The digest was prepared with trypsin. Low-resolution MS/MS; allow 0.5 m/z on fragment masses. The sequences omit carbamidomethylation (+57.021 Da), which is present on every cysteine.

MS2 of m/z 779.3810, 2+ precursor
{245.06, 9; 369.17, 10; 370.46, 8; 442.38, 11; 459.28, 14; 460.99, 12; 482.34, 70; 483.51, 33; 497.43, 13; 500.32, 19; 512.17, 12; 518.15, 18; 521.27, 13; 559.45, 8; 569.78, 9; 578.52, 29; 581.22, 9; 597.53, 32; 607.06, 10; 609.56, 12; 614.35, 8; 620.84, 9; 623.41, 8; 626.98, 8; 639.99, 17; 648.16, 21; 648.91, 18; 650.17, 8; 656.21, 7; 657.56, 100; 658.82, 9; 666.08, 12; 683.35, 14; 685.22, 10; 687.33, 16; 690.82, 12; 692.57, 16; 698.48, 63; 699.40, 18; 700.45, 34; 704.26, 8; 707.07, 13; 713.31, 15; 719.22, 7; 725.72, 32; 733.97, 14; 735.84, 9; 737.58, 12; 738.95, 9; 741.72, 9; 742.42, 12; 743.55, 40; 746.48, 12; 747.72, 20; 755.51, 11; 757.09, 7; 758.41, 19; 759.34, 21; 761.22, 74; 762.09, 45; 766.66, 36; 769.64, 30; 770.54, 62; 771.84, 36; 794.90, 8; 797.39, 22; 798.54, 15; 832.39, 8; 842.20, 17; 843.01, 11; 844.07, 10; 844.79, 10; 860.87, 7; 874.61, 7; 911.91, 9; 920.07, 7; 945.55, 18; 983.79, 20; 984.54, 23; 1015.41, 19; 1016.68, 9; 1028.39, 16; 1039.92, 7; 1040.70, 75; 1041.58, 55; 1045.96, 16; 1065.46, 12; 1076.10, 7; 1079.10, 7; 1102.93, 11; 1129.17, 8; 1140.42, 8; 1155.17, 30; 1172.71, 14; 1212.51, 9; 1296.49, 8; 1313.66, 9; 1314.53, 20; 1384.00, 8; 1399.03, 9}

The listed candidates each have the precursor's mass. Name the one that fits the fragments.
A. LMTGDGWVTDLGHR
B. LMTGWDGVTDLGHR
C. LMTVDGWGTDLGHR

Which one? A, LMTGDGWVTDLGHR. Tally of matched b and y ions: 21 for A, 18 for B and 14 for C.

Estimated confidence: confident
What each peak is: 245.06 (b2) | 369.17 (y3) | 482.34 (y4) | 500.32 (b5-H2O) | 518.15 (b5) | 578.52 (y10^2) | 597.53 (y5) | 607.06 (y11^2) | 657.56 (y12^2) | 698.48 (y6) | 699.40 (y6 isotope) | 761.22 (b7) | 762.09 (b7 isotope) | 770.54 (parent-H2O^2) | 797.39 (y7) | 832.39 (a8) | 1040.70 (y9) | 1041.58 (y9 isotope) | 1212.51 (y11) | 1313.66 (y12)